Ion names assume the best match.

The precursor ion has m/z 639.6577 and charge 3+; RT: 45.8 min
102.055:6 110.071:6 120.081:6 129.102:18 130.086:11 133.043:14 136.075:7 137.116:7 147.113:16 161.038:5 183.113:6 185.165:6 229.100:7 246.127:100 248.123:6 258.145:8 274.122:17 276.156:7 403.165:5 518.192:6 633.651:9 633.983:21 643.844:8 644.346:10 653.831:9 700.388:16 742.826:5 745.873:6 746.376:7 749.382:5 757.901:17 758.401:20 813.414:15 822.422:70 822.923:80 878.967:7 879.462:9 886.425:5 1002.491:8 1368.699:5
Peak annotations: 102.055 = Imm-E; 129.102 = y1-H2O; 130.086 = y1-NH3; 133.043 = a1; 147.113 = y1; 246.127 = a2; 258.145 = y2-H2O; 274.122 = b2; 276.156 = y2; 403.165 = b3; 518.192 = b4; 633.651 = precursor-H2O+++; 633.983 = precursor-NH3+++; 643.844 = y11++; 644.346 = y11++ isotope; 700.388 = y12++; 749.382 = y13-NH3++; 757.901 = y13++; 758.401 = y13++ isotope; 813.414 = y14-H2O++; 822.422 = y14++; 822.923 = y14++ isotope; 878.967 = y15++; 879.462 = y15++ isotope; 1002.491 = y9
Interpretation: C(cam)IEDIKRPGEWSGLEK, probability 99%
Elemental formula: C83H133N23O27S; Monoisotopic mass: 1915.9462 Da; Bonds covered: 8 of 15

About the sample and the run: The biological source of the sample is Homo sapiens. Sample details: extract: whole proteome; method: triplex SILAC (light/medium/heavy), basic reversed-phase fractionation, Q Exactive; silac mix: light DMSO, medium lenalidomide 1 uM, heavy lenalidomide 10 uM; fraction: 01. Protein digestion was performed with trypsin. Fragmentation mode: HCD.